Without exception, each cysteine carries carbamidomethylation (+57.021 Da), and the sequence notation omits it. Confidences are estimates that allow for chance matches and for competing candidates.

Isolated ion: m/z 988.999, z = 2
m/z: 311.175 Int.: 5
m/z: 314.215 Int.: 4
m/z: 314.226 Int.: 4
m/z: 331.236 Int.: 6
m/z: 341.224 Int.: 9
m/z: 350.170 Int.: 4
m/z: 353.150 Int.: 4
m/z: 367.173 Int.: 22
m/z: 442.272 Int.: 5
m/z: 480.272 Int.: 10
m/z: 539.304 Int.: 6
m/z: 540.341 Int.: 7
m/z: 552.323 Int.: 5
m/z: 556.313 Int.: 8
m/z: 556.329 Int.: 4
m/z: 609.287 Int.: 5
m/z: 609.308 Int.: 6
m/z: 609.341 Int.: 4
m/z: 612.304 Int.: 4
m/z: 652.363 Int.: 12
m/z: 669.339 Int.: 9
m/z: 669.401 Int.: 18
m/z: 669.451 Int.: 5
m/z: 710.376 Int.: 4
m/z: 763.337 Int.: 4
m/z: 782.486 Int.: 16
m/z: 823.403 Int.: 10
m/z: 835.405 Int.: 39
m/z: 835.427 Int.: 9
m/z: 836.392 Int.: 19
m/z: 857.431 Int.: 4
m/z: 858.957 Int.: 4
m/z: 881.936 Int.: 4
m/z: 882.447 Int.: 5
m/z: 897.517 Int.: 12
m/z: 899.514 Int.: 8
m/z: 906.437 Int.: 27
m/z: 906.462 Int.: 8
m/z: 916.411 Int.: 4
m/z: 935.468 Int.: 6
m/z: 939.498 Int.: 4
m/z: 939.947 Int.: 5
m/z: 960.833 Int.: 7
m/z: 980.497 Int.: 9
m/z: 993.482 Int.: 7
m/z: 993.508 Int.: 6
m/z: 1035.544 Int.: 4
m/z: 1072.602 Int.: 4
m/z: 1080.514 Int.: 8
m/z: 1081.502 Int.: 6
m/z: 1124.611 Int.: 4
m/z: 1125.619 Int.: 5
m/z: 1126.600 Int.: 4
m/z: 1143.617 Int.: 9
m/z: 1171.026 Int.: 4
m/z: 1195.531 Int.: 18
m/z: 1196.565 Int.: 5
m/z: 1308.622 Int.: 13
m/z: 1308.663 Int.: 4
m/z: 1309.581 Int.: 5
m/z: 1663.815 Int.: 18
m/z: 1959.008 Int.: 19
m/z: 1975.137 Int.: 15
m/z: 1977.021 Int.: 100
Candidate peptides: {"TLVQNLLDSSAPEELPNH": "99%"}
Modified residues: none
Matched intensity: 57%
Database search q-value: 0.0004
Protein: Small ribosomal subunit protein uS4c (rps4, P56799)
Position in protein: 146-163
Identified fragments: b3 at 314.215, internal LVQ at 341.224, y3 at 367.173, b4 at 442.272, b5 at 556.313, y5 at 609.308, b6 at 669.401, b7 at 782.486, y15-H2O++ at 823.403, y7 at 835.405, y16++ at 881.936, b8 at 897.517, y8 at 906.437, parent-NH3++ at 980.497, y9 at 993.482, y10 at 1080.514, b11-H2O at 1124.611, b11-H2O 13C at 1125.619, y11 at 1195.531, y12 at 1308.622, y15 at 1663.815, parent at 1977.021

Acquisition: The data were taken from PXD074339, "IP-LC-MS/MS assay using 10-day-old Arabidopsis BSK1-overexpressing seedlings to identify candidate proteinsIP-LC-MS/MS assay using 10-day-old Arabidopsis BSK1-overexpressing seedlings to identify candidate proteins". Source organism: Arabidopsis thaliana. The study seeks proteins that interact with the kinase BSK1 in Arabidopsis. Sample details: material: seedlings; time: 10 days; extract: anti-GFP immunoprecipitation. Peptides were generated by digestion with trypsin. The measurements used timsTOF Pro as the mass spectrometer and CID for fragmentation.